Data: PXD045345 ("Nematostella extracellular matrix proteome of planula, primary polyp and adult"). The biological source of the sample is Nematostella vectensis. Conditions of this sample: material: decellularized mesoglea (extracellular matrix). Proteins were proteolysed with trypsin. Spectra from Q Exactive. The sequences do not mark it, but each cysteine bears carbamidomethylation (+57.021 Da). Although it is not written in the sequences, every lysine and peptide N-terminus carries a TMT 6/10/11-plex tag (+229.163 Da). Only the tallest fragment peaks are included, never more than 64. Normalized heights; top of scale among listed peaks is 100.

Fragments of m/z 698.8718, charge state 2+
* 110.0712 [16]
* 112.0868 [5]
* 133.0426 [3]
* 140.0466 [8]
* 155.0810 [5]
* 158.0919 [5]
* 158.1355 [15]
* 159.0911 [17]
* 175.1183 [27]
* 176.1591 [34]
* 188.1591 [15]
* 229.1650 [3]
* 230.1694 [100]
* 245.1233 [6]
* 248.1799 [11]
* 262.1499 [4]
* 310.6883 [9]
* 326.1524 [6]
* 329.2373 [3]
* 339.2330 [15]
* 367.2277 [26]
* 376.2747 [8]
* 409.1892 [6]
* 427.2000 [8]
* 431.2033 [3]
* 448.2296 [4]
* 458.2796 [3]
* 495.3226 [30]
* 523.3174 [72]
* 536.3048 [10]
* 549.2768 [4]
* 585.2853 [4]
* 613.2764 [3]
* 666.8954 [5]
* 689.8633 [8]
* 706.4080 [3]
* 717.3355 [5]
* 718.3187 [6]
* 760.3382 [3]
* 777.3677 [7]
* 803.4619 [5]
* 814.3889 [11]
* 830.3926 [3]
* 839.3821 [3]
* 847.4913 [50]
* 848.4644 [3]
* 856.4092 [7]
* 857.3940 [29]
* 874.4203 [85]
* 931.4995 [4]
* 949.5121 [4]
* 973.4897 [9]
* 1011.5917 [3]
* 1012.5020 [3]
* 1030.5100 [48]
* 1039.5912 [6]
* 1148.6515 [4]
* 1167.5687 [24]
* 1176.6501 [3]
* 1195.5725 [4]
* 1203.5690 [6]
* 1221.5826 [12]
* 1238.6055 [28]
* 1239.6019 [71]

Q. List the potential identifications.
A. HGVPPMTWSR (0.99)

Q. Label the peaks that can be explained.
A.
Imm-H: 110.07
Imm-R-NH3: 112.09
y1-NH3: 158.09
Imm-W: 159.09
y1: 175.12
cleaved tag: 230.17
y2-NH3: 245.12
y2: 262.15
int(PPM): 326.15
a1: 339.23
b1: 367.23
int(PPMT): 427.20
y3-NH3: 431.20
y3: 448.23
a3: 495.32
b3: 523.32
y4: 549.28
int(PPMTW): 613.28
prec-H2O²⁺: 689.86
y6-NH3: 760.34
y6: 777.37
b6: 848.46
y7-H2O: 856.41
y7-NH3: 857.39
y7: 874.42
b7-H2O: 931.50
b7: 949.51
y8: 973.49
y9-H2O: 1012.50
y9: 1030.51

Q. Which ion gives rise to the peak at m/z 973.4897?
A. m/z 973.4897 is assigned as y8, that is, the last 8 residues (VPPMTWSR), charge 1+.